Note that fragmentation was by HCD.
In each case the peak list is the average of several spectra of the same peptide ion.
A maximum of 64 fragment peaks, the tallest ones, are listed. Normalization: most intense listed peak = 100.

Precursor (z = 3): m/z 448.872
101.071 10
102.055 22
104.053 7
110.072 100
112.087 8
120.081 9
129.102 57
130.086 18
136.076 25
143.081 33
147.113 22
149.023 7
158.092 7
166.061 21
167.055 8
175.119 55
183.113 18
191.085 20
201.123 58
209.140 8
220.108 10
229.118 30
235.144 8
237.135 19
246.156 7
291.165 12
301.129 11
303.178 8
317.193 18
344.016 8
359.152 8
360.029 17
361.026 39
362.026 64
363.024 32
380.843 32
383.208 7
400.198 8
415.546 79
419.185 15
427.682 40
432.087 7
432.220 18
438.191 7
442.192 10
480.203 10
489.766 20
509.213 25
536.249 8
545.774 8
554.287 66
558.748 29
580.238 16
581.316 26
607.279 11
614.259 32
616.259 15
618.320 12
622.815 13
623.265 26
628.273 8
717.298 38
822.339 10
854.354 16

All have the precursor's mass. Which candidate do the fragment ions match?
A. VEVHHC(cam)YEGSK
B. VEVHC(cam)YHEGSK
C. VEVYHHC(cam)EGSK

Candidate C: VEVYHHC(cam)EGSK. Compare the matched b and y ions: 6 for A, 6 for B and 11 for C.

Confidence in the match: almost certain
Ions assigned:
m/z 102.06: immonium E
m/z 110.07: immonium H
m/z 129.10: y1-H2O
m/z 130.09: y1-NH3
m/z 136.08: immonium Y
m/z 147.11: y1
m/z 201.12: a2
m/z 229.12: b2
m/z 291.17: y3
m/z 359.15: y6(2+)
m/z 400.20: internal VYH
m/z 427.68: y7(2+)
m/z 438.19: internal YHH
m/z 509.21: y8(2+)
m/z 558.75: y9(2+)
m/z 580.24: y5
m/z 614.26: y10-H2O(2+)
m/z 623.27: y10(2+)
m/z 717.30: y6
m/z 854.35: y7